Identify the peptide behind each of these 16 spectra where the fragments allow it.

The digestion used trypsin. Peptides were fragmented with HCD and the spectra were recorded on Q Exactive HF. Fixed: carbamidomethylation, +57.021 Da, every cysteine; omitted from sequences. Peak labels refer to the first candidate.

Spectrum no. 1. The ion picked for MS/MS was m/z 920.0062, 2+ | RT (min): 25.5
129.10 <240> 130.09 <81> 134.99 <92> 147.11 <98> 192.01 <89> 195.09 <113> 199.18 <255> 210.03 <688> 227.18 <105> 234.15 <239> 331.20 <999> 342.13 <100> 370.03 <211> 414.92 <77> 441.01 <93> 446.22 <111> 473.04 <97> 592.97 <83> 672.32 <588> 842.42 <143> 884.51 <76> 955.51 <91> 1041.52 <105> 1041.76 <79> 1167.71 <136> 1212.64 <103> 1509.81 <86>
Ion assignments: 129.10 is y1-H2O; 130.09 is y1-NH3; 147.11 is y1; 199.18 is a2; 227.18 is b2; 234.15 is y2; 331.20 is y3; 342.13 is int(PED); 446.22 is y4; 672.32 is y6; 842.42 is y8; 884.51 is b8; 955.51 is y9; 1167.71 is b11; 1212.64 is y11
Likeliest peptide: LLTEGLKELGLPEDPSK
Estimated probability: 99%
Cleavages seen: 9 of 16; Precursor neutral mass: 1837.998 Da

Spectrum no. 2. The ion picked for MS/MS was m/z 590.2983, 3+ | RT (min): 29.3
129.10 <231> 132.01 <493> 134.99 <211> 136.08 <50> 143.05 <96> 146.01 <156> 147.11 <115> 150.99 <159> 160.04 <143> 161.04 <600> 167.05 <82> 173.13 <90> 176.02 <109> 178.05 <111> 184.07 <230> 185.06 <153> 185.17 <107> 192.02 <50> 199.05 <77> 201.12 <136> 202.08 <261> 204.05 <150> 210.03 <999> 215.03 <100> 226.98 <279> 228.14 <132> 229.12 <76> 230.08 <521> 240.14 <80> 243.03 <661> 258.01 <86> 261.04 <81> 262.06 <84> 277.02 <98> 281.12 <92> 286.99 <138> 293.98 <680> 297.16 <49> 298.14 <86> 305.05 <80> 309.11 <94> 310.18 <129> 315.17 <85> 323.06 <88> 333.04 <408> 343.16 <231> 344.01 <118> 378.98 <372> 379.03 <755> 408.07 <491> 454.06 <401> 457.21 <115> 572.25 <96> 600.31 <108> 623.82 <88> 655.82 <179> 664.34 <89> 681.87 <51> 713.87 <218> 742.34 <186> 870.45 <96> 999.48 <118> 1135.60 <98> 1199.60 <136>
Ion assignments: 129.10 is y1-H2O; 136.08 is Y immonium; 147.11 is y1; 202.08 is a2; 230.08 is b2; 310.18 is y2; 315.17 is a3; 343.16 is b3; 457.21 is y3; 572.25 is y4; 600.31 is y10++; 655.82 is y11-NH3++; 664.34 is y11++; 681.87 is y12-CH4SO++; 713.87 is y12++; 742.34 is y6; 870.45 is y7; 999.48 is y8; 1135.60 is y10-CH4SO; 1199.60 is y10
Likeliest peptide: NDIVQSLEKAVDM[Oxidation]YK
Estimated probability: 99%
Cleavages seen: 11 of 14; Precursor neutral mass: 1767.873 Da

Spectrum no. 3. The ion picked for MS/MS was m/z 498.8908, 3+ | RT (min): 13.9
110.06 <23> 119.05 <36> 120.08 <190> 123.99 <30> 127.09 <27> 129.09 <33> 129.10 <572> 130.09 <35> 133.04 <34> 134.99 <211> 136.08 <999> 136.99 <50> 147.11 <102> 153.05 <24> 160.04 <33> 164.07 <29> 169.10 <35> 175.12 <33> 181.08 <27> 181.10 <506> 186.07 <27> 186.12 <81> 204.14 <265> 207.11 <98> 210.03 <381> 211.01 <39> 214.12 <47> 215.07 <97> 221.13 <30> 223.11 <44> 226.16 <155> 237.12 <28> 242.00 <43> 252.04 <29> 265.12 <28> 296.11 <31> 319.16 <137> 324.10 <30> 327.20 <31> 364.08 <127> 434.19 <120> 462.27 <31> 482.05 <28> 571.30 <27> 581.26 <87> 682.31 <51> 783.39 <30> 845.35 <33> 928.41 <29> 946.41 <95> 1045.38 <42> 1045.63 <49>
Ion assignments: 120.08 is F immonium; 129.10 is y1-H2O; 130.09 is y1-NH3; 133.04 is C(cam) immonium; 136.08 is Y immonium; 147.11 is y1; 186.12 is y2-H2O; 204.14 is y2; 226.16 is int(PK); 237.12 is int(TY-CO); 265.12 is int(TY); 296.11 is a2; 319.16 is y3; 324.10 is b2; 327.20 is int(PKT); 434.19 is y4; 581.26 is y5; 682.31 is y6; 928.41 is y8-H2O; 946.41 is y8
Likeliest peptide: YCPKTYTFDDGK
Estimated probability: 99%
Cleavages seen: 8 of 11; Precursor neutral mass: 1493.651 Da

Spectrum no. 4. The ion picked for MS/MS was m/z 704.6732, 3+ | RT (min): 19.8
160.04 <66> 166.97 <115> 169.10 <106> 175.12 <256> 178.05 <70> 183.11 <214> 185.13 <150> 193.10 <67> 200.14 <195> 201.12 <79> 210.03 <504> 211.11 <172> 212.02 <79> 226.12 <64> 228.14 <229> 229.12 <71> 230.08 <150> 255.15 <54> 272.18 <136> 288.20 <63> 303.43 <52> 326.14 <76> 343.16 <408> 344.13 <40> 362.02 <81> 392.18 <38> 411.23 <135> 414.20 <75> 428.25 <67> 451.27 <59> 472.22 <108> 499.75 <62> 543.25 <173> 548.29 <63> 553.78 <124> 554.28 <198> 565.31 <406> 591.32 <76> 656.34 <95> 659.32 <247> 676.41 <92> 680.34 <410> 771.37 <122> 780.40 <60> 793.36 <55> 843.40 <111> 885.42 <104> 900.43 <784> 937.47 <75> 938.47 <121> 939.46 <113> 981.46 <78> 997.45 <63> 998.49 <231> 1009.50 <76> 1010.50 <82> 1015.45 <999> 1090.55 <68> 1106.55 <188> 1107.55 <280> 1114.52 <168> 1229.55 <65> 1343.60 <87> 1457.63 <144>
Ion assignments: 175.12 is y1; 185.13 is int(LA); 200.14 is a2; 201.12 is int(DL-CO); 211.11 is b2-NH3; 228.14 is b2; 229.12 is int(DL); 230.08 is int(ND); 288.20 is y2; 326.14 is b3-NH3; 343.16 is b3; 414.20 is int(NDLA); 428.25 is int(DLAK); 451.27 is y3; 472.22 is int(KNND); 499.75 is b9++; 548.29 is y4-NH3; 565.31 is y4; 680.34 is y5; 793.36 is y13++; 843.40 is y6; 900.43 is y7; 981.46 is b9-NH3; 997.45 is y8-H2O; 998.49 is b9; 1015.45 is y8; 1114.52 is y9; 1229.55 is y10; 1343.60 is y11; 1457.63 is y12
Likeliest peptide: LNDLAKNNDVDGYDNYIR
Estimated probability: 99%
Cleavages seen: 15 of 17; Precursor neutral mass: 2110.998 Da

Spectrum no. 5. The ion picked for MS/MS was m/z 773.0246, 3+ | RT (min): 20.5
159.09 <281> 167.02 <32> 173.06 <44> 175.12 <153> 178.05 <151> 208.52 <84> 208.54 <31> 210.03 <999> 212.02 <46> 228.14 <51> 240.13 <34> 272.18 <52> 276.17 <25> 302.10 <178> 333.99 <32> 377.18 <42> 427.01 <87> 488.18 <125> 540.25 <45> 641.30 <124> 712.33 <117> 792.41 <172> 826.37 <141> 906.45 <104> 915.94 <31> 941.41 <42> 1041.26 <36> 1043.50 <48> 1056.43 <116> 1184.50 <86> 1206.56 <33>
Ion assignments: 159.09 is W immonium; 173.06 is b2; 175.12 is y1; 276.17 is int(KF); 302.10 is b3; 377.18 is y3; 488.18 is b4; 540.25 is y4; 641.30 is y5; 712.33 is y6; 826.37 is y7; 906.45 is y15-H2O++; 941.41 is y8; 1056.43 is y9; 1184.50 is y10
Likeliest peptide: DGEWIEKFKQDDNATYSDR
Estimated probability: 90%
Cleavages seen: 12 of 18; Precursor neutral mass: 2316.052 Da

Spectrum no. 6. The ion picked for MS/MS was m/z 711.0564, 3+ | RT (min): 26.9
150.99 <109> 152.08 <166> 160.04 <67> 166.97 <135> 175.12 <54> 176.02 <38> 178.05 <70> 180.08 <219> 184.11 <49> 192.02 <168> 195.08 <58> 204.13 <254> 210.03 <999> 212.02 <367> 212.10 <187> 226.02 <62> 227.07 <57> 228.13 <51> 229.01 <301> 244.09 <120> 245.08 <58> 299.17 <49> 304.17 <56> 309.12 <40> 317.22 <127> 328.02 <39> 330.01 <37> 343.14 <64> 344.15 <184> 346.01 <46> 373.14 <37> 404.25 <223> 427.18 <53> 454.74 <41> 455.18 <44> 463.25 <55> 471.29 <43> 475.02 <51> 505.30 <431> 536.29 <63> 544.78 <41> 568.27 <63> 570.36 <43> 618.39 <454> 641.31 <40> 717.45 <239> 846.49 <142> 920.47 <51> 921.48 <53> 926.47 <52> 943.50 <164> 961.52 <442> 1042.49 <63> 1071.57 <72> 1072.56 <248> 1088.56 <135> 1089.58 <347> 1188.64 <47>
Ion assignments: 184.11 is a2; 195.08 is b2-NH3; 204.13 is y2; 212.10 is b2; 227.07 is int(DE-H2O); 228.13 is int(VQ); 244.09 is int(QD); 245.08 is int(DE); 299.17 is int(AVQ); 309.12 is b3-NH3; 317.22 is y3; 344.15 is int(DEV); 373.14 is int(QDE); 404.25 is y4; 463.25 is b9-H2O++; 505.30 is y5; 536.29 is y10-H2O++; 618.39 is y6; 717.45 is y7; 846.49 is y8; 926.47 is b9-NH3; 943.50 is b9; 961.52 is y9; 1071.57 is y10-H2O; 1072.56 is y10-NH3; 1089.58 is y10; 1188.64 is y11
Likeliest peptide: NPNFKLGTAVQDEVITSLGK
Estimated probability: 90%
Cleavages seen: 11 of 19; Precursor neutral mass: 2130.147 Da

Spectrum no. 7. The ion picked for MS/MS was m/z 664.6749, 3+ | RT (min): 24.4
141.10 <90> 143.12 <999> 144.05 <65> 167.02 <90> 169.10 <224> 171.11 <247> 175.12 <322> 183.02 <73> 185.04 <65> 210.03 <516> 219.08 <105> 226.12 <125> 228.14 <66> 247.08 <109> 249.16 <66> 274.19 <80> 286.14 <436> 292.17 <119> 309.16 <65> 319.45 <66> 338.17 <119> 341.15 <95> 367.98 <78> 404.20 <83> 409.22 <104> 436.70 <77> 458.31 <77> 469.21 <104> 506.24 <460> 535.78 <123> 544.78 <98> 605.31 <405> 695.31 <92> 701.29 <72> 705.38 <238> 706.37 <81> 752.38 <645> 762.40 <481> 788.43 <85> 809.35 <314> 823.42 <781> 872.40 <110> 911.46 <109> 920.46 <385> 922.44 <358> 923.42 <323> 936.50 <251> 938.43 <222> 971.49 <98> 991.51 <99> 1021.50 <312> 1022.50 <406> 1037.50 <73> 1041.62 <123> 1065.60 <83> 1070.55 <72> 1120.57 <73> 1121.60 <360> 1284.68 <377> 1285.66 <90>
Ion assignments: 143.12 is a2; 171.11 is b2; 175.12 is y1; 219.08 is int(DM-CO); 247.08 is int(DM); 286.14 is b3; 292.17 is int(YK); 506.24 is y4; 605.31 is y5; 752.38 is y6; 788.43 is y13++; 823.42 is y7; 911.46 is y15++; 936.50 is y8; 1121.60 is y10; 1284.68 is y11
Likeliest peptide: AVDMYKYGKIAFVAMER
Estimated probability: 99%
Cleavages seen: 11 of 16; Precursor neutral mass: 1991.003 Da

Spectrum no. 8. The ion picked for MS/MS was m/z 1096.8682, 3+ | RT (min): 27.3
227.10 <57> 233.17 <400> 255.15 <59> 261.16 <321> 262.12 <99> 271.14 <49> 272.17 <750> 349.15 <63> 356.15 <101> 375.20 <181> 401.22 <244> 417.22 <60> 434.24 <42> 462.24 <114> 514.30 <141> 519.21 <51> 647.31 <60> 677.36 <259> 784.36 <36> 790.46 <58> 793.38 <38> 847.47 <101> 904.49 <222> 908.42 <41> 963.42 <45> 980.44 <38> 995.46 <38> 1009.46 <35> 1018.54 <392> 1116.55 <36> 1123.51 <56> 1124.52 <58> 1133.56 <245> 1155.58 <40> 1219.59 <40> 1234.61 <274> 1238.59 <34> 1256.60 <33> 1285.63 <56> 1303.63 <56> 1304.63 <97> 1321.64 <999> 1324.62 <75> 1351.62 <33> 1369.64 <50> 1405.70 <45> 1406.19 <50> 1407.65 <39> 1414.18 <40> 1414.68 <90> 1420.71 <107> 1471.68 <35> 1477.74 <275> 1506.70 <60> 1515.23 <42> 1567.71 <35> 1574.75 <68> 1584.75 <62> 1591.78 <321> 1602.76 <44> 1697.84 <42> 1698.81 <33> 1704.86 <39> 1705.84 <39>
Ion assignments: 227.10 is int(PE); 233.17 is a2; 255.15 is y2-NH3; 261.16 is b2; 262.12 is int(FN); 271.14 is int(NGV); 272.17 is y2; 349.15 is int(FNS); 356.15 is int(PEE); 375.20 is b3; 401.22 is y3; 434.24 is a4; 462.24 is b4; 514.30 is y4; 519.21 is int(PEEY); 647.31 is int(PEEYK); 677.36 is y5; 784.36 is b13-NH3++; 847.47 is y7; 904.49 is y8; 963.42 is b8-NH3; 980.44 is b8; 1018.54 is y9; 1133.56 is y10; 1234.61 is y11; 1238.59 is b10-NH3; 1303.63 is y12-H2O; 1304.63 is y12-NH3; 1321.64 is y12; 1369.64 is b11; 1414.18 is y25++; 1414.68 is y25++ 13C; 1420.71 is y13; 1477.74 is y14; 1567.71 is b13-NH3; 1574.75 is y15-NH3; 1584.75 is b13; 1591.78 is y15; 1697.84 is b14; 1704.86 is y16
Likeliest peptide: IFNSPEEYKFNTNINGVSTDNGGLYIEPR
Estimated probability: 99%
Cleavages seen: 19 of 28; Precursor neutral mass: 3287.583 Da

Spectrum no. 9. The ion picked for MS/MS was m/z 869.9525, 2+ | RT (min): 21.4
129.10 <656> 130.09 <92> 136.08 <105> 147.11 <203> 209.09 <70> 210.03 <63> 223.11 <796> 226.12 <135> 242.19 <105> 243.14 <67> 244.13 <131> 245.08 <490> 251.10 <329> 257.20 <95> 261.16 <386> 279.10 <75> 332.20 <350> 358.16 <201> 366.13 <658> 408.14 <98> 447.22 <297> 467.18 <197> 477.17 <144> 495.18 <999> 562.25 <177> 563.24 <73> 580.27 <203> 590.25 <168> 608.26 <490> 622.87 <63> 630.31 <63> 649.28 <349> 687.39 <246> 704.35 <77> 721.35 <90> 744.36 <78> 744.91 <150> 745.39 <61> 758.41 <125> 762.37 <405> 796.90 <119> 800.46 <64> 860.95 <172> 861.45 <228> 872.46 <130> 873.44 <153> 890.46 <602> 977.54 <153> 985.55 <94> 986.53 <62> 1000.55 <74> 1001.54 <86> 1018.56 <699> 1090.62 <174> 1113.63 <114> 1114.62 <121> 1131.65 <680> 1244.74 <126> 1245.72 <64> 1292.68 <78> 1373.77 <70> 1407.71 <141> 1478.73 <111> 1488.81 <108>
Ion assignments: 129.10 is y1-H2O; 130.09 is y1-NH3; 136.08 is Y immonium; 147.11 is y1; 223.11 is a2; 242.19 is int(IK); 244.13 is y2-NH3; 245.08 is int(DE); 251.10 is b2; 257.20 is int(KK); 261.16 is y2; 279.10 is int(YD); 332.20 is y3; 358.16 is int(DEI); 366.13 is b3; 408.14 is int(YDE); 447.22 is y4; 467.18 is a4; 477.17 is b4-H2O; 495.18 is b4; 562.25 is y5; 580.27 is a5; 590.25 is b5-H2O; 608.26 is b5; 622.87 is y11++; 649.28 is y6; 687.39 is y12++; 704.35 is b12++; 721.35 is b6; 744.36 is y7-H2O; 744.91 is y13++; 762.37 is y7; 796.90 is b14++; 860.95 is precursor-H2O++; 861.45 is precursor-NH3++; 872.46 is y8-H2O; 873.44 is y8-NH3; 890.46 is y8; 977.54 is b8; 1000.55 is y9-H2O; 1001.54 is y9-NH3; 1018.56 is y9; 1090.62 is b9; 1113.63 is y10-H2O; 1114.62 is y10-NH3; 1131.65 is y10; 1244.74 is y11; 1292.68 is b11; 1373.77 is y12; 1407.71 is b12; 1488.81 is y13
Likeliest peptide: SYDEIIKKLSDDANK
Estimated probability: 90%
Cleavages seen: 13 of 14; Precursor neutral mass: 1737.890 Da

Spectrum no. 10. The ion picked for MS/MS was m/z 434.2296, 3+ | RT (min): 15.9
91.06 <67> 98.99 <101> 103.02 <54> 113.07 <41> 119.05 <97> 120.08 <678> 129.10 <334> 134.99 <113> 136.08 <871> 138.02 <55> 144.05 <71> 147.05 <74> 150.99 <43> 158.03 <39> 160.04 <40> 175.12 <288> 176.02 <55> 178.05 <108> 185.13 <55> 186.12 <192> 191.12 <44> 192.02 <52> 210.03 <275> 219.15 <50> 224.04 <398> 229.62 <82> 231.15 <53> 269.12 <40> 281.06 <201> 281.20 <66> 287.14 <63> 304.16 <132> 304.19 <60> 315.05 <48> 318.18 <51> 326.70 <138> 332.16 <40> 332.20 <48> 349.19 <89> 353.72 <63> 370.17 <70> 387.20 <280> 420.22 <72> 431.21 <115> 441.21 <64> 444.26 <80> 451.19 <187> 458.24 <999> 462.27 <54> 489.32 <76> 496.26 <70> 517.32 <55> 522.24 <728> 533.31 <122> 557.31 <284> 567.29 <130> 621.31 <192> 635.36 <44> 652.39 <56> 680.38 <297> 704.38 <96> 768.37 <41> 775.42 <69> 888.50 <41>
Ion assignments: 120.08 is F immonium; 136.08 is Y immonium; 175.12 is y1; 185.13 is int(IA); 186.12 is int(GK); 287.14 is y2-NH3; 304.16 is y2; 318.18 is int(AFV); 332.16 is b3-NH3; 332.20 is int(IAF); 349.19 is b3; 387.20 is y3-CH4SO; 444.26 is b4-H2O; 451.19 is y3; 458.24 is y4-CH4SO; 462.27 is b4; 522.24 is y4; 533.31 is b5; 557.31 is y5-CH4SO; 621.31 is y5; 652.39 is a6; 680.38 is b6; 704.38 is y6-CH4SO; 768.37 is y6; 775.42 is y7-CH4SO; 888.50 is y8-CH4SO
Likeliest peptide: YGKIAFVAM[Oxidation]ER
Estimated probability: 99%
Cleavages seen: 8 of 10; Precursor neutral mass: 1299.667 Da

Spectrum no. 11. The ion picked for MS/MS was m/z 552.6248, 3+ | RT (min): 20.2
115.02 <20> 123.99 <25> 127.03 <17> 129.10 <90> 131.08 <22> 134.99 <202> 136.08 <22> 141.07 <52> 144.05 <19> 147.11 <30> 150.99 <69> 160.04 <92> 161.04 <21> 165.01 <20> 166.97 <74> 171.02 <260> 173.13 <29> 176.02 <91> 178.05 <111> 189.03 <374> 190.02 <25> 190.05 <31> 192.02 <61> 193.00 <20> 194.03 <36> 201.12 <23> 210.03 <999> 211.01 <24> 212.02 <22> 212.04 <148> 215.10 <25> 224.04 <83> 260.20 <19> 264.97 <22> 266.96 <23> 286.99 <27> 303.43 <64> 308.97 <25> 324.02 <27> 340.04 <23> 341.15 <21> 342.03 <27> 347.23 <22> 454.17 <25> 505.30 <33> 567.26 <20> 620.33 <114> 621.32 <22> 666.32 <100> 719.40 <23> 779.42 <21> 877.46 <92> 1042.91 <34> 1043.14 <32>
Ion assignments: 129.10 is y1-H2O; 147.11 is y1; 215.10 is b2; 260.20 is y2; 347.23 is y3; 505.30 is y5; 620.33 is y6; 666.32 is b6; 719.40 is y7; 779.42 is b7; 877.46 is y9
Likeliest peptide: VDSHNLIGTVDGTSLK
Estimated probability: 90%
Cleavages seen: 9 of 15; Precursor neutral mass: 1654.853 Da

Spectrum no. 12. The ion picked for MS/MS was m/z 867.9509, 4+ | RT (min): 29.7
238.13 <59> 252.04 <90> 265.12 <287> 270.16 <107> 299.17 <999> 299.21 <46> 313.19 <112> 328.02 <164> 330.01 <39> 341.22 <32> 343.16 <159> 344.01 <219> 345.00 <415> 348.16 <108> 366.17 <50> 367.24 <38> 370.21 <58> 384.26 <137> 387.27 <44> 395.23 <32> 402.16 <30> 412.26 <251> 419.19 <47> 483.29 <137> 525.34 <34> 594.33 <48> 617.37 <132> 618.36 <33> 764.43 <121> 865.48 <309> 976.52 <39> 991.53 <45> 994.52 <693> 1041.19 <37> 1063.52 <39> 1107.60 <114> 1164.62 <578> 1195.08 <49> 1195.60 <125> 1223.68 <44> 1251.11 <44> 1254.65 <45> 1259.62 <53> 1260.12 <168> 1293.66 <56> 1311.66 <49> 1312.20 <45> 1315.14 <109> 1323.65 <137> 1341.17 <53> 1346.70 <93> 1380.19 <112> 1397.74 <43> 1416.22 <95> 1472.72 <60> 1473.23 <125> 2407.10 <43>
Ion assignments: 265.12 is int(TY); 299.17 is b3; 299.21 is int(KGI); 313.19 is int(QAI); 341.22 is int(IIN); 348.16 is int(TYT-H2O); 366.17 is int(TYT); 384.26 is a4; 387.27 is y3; 395.23 is b4-NH3; 402.16 is int(QESG); 412.26 is b4; 525.34 is b5; 617.37 is y5; 764.43 is y6; 865.48 is y7; 976.52 is y8-H2O; 994.52 is y8; 1107.60 is y9; 1164.62 is y10; 1195.08 is y21++; 1251.11 is y22-NH3++; 1259.62 is y22++; 1293.66 is b24-H2O++; 1315.14 is y23-NH3++; 1323.65 is y23++; 1380.19 is y24++; 1472.72 is y26++; 1473.23 is y26++ 13C
Likeliest peptide: VQAIINALQESGRTYTANDMKGIETFTEVLR
Estimated probability: 90%
Cleavages seen: 14 of 30; Precursor neutral mass: 3467.774 Da

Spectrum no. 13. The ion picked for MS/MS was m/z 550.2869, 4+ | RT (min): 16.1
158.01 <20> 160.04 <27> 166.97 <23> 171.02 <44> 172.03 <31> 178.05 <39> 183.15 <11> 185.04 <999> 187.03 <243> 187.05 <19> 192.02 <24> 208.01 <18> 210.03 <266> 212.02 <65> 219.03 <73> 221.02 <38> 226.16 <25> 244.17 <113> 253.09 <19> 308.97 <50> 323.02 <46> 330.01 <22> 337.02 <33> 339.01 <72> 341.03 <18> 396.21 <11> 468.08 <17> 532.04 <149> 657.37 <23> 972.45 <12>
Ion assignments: 226.16 is y2-H2O; 244.17 is y2; 657.37 is y5
Likeliest peptide: KVDHDKFLDDAEKHYLPK
Estimated probability: 60%
Precursor neutral mass: 2197.118 Da

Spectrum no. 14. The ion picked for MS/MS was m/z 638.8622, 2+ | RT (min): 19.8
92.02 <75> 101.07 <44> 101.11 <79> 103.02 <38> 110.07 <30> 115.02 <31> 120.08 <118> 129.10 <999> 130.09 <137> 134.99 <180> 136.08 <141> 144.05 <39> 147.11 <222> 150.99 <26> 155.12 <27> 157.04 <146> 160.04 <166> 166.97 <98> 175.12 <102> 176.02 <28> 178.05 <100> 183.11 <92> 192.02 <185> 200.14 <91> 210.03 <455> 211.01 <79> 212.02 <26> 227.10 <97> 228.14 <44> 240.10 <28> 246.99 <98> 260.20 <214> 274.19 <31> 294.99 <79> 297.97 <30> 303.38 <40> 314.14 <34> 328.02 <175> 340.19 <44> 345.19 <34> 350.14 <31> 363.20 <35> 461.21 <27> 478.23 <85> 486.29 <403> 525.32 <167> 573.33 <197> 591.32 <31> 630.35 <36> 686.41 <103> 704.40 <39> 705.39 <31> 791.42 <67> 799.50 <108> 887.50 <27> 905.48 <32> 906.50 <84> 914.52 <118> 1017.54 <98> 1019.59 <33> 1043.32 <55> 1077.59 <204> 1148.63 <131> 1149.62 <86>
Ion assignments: 101.11 is a1; 129.10 is y1-H2O; 130.09 is y1-NH3; 136.08 is Y immonium; 147.11 is y1; 183.11 is b2-NH3; 200.14 is b2; 260.20 is y2; 314.14 is int(SPE); 340.19 is int(PEL); 345.19 is b3-H2O; 350.14 is int(AYD); 363.20 is b3; 478.23 is b4; 486.29 is y4; 573.33 is y5; 591.32 is b5; 630.35 is precursor-NH3++; 686.41 is y6; 704.40 is b6; 799.50 is y7; 914.52 is y8; 1017.54 is b9; 1077.59 is y9; 1148.63 is y10
Likeliest peptide: KAYDLLSPELK
Estimated probability: 99%
Cleavages seen: 9 of 10; Precursor neutral mass: 1275.710 Da

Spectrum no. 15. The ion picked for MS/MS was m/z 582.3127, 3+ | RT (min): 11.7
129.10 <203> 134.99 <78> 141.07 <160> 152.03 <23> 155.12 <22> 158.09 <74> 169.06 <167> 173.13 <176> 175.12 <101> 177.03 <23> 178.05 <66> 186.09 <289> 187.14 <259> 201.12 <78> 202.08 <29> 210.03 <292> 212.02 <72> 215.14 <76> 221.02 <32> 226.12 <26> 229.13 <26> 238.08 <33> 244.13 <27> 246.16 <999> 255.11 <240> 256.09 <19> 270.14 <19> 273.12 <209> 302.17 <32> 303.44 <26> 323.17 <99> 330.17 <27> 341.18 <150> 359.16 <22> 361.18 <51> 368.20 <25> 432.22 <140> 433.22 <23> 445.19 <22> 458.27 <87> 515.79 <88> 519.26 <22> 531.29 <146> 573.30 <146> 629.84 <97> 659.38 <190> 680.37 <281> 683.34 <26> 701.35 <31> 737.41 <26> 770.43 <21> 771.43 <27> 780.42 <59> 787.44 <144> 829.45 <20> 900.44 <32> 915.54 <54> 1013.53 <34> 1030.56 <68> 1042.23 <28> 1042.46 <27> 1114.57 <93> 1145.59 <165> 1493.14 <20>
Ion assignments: 158.09 is a2; 169.06 is b2-NH3; 173.13 is int(SI-CO); 175.12 is y1; 186.09 is b2; 187.14 is int(IT-CO); 201.12 is int(SI); 202.08 is int(NS); 215.14 is int(IT); 229.13 is y2-NH3; 244.13 is int(DK); 246.16 is y2; 255.11 is b3-H2O; 256.09 is b3-NH3; 273.12 is b3; 302.17 is int(SIT); 330.17 is int(TID); 359.16 is int(DDK); 361.18 is y3; 368.20 is b4-H2O; 432.22 is y4; 445.19 is int(TIDD); 458.27 is y8++; 515.79 is y9++; 531.29 is y5; 573.30 is y10++; 629.84 is y11++; 659.38 is y6; 680.37 is y12++; 771.43 is y14-H2O++; 780.42 is y14++; 787.44 is y7; 915.54 is y8; 1013.53 is y9-NH3; 1030.56 is y9; 1145.59 is y10
Likeliest peptide: ANSITIDDKQKVADAR
Estimated probability: 99%
Cleavages seen: 14 of 15; Precursor neutral mass: 1743.916 Da

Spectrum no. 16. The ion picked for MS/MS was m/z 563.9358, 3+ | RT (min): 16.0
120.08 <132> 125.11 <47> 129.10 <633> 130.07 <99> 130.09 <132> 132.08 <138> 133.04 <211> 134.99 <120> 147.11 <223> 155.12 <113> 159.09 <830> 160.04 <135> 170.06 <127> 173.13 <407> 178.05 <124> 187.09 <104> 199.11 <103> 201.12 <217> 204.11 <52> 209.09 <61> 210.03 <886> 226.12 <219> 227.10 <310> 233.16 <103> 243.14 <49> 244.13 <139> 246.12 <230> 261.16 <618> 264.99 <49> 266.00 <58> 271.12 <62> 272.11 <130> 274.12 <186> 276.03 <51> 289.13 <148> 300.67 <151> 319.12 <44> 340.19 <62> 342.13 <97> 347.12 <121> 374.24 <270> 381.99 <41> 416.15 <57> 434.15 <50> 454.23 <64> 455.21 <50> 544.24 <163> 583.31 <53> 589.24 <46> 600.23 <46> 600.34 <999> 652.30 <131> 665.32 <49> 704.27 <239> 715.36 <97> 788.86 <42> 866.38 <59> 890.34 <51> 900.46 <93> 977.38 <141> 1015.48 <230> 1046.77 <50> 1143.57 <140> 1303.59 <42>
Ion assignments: 129.10 is y1-H2O; 130.09 is y1-NH3; 133.04 is C(cam) immonium; 147.11 is y1; 159.09 is W immonium; 173.13 is a2; 199.11 is int(PE-CO); 201.12 is b2; 209.09 is int(PE-H2O); 227.10 is int(PE); 243.14 is y4-H2O++; 244.13 is y2-NH3; 246.12 is int(SW-CO); 261.16 is y2; 274.12 is int(SW); 289.13 is int(CK); 300.67 is y5++; 319.12 is int(WC-CO); 340.19 is int(PEI); 342.13 is int(DPE); 347.12 is int(WC); 374.24 is y3; 416.15 is int(DGQD); 434.15 is int(SWC); 454.23 is int(PEIN); 455.21 is int(DPEI); 583.31 is y5-NH3; 600.34 is y5; 652.30 is y11++; 715.36 is y6; 788.86 is y13++; 900.46 is y8; 1015.48 is y9; 1143.57 is y10; 1303.59 is y11
Likeliest peptide: LSWCKDGQDPEINK
Estimated probability: 99%
Cleavages seen: 11 of 13; Precursor neutral mass: 1688.786 Da